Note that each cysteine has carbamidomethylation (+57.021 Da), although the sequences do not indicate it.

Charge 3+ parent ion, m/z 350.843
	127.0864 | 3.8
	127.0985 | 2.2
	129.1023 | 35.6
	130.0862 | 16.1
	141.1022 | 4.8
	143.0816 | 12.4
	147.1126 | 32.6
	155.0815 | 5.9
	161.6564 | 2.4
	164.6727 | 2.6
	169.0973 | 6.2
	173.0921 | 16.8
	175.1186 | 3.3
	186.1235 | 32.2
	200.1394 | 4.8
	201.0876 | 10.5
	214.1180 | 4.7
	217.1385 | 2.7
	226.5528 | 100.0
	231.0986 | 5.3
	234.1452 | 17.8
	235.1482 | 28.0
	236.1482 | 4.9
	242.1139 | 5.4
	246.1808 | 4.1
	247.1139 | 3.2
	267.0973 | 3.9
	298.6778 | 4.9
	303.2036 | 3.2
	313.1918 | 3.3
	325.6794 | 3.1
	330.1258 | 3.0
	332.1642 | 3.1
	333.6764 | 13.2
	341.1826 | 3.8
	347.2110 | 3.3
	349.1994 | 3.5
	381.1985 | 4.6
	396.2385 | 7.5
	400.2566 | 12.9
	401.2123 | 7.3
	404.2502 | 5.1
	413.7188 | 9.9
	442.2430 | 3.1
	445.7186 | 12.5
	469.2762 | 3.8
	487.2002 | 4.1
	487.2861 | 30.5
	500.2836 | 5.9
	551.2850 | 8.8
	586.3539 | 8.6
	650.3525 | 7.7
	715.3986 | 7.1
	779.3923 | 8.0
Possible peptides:
* AAEEVM(ox)KEK - 0.99
Calculated monoisotopic mass: 1049.5063 Da; Share of listed intensity explained: 34%; Source protein: Nucleoside-binding protein (SAMN02745226_00224, A0A1M7RVM2); Protein's organism: Fervidobacterium gondwanense; Measured neutral mass: 1049.507 Da
Peaks accounted for: y1-H2O (129.1023), y1 (147.1126), y4-CH4SO (487.2861), y1-NH3 (130.0862), y7-H2O++ (445.7186), b2 (143.0816), y4 (551.2850), y5-CH4SO (586.3539), y6 (779.3923), y5 (650.3525), y6-CH4SO (715.3986), y3 (404.2502), y6-H2O++ (381.1985), y5++ (325.6794)

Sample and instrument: Derived from Fervidobacterium gondwanense DSM 13020. Proteins extracted by bead-beating, short SDS-PAGE migration, single band excised, cysteine alkylation, trypsin digestion; peptides analysed on Orbitrap Exploris 480 in data-dependent mode; spectral counting quantification. Sample details: strain: DSM 13020; genome: CP126501. For digestion, trypsin was used. MS instrument: Orbitrap Exploris 480.